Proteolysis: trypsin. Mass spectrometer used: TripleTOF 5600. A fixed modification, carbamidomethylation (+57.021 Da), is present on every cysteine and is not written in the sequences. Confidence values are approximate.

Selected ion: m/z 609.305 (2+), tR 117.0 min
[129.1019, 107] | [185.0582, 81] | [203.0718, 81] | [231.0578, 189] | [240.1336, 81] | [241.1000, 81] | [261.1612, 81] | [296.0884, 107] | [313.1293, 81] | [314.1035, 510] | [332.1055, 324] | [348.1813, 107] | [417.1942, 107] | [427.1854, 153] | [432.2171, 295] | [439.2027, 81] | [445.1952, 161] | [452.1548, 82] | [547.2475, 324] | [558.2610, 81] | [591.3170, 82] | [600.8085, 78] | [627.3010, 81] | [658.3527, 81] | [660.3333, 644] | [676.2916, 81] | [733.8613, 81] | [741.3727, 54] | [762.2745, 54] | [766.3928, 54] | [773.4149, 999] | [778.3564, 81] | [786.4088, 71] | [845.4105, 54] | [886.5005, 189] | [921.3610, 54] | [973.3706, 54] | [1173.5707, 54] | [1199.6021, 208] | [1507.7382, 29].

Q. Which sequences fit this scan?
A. DDTIILDGGGNK [confident, 99%]

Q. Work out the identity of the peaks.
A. 773.41 -> y8; 660.33 -> y7; 314.10 -> b3-H2O; 547.25 -> y6; 332.11 -> b3; 432.22 -> y5; 231.06 -> b2; 886.50 -> y9; 445.20 -> b4; 427.19 -> b4-H2O; 129.10 -> y1-H2O

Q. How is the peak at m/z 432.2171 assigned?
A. The peak at m/z 432.2171 belongs to y5, i.e. the last 5 residues (GGGNK), charge 1+.

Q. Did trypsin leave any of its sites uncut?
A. No missed cleavages.

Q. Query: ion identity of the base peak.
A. For m/z 773.4149, the assignment is y8: the last 8 residues (ILDGGGNK), charge 1+.

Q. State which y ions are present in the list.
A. y5, y6, y7, y8 and y9.